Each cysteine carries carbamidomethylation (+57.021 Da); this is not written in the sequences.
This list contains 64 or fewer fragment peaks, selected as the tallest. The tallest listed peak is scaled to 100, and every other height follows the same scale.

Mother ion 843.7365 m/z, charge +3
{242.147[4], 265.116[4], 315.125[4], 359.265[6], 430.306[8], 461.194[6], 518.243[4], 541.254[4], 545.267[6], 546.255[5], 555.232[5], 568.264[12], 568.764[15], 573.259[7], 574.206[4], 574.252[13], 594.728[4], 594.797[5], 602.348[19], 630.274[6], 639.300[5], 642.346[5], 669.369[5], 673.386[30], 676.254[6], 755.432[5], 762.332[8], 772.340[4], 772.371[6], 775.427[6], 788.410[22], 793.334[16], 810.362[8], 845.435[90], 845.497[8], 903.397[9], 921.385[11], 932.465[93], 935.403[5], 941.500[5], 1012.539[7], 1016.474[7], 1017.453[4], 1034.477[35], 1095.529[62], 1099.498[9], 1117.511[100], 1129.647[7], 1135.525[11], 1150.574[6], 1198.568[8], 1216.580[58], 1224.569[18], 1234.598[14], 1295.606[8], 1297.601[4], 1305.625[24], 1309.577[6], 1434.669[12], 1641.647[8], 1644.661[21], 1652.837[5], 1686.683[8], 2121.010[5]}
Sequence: VGSEAEGYQLTVAEYSGDAGDALVK [near certain]
Molecular formula: C109H169N27O42
Theoretical neutral mass: 2528.1918 Da
Precursor error: -1.6 ppm
Matched intensity: 70%
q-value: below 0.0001
Observed mass: 2528.188 Da
Ions assigned:
{242.147[4] <internal QL>, 265.116[4] <?>, 315.125[4] <?>, 359.265[6] <y3>, 430.306[8] <?>, 461.194[6] <?>, 518.243[4] <?>, 541.254[4] <?>, 545.267[6] <?>, 546.255[5] <?>, 555.232[5] <?>, 568.264[12] <?>, 568.764[15] <?>, 573.259[7] <?>, 574.206[4] <?>, 574.252[13] <?>, 594.728[4] <?>, 594.797[5] <?>, 602.348[19] <y6>, 630.274[6] <b7>, 639.300[5] <y13-H2O 2+>, 642.346[5] <?>, 669.369[5] <?>, 673.386[30] <y7>, 676.254[6] <?>, 755.432[5] <?>, 762.332[8] <?>, 772.340[4] <?>, 772.371[6] <?>, 775.427[6] <?>, 788.410[22] <y8>, 793.334[16] <b8>, 810.362[8] <?>, 845.435[90] <y9>, 845.497[8] <?>, 903.397[9] <?>, 921.385[11] <b9>, 932.465[93] <y10>, 935.403[5] <?>, 941.500[5] <?>, 1012.539[7] <?>, 1016.474[7] <b10-H2O>, 1017.453[4] <b10-NH3>, 1034.477[35] <b10>, 1095.529[62] <y11>, 1099.498[9] <?>, 1117.511[100] <b11-H2O>, 1129.647[7] <?>, 1135.525[11] <b11>, 1150.574[6] <?>, 1198.568[8] <?>, 1216.580[58] <b12-H2O>, 1224.569[18] <y12>, 1234.598[14] <b12>, 1295.606[8] <y13>, 1297.601[4] <?>, 1305.625[24] <b13>, 1309.577[6] <?>, 1434.669[12] <b14>, 1641.647[8] <?>, 1644.661[21] <?>, 1652.837[5] <?>, 1686.683[8] <?>, 2121.010[5] <?>}

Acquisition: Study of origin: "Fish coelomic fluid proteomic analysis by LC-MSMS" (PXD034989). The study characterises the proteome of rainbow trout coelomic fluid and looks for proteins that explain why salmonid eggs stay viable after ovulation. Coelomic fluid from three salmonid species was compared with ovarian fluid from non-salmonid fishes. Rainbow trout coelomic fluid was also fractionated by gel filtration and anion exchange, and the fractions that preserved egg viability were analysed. The digest was prepared with trypsin. What were the spectra measured on? timsTOF Pro.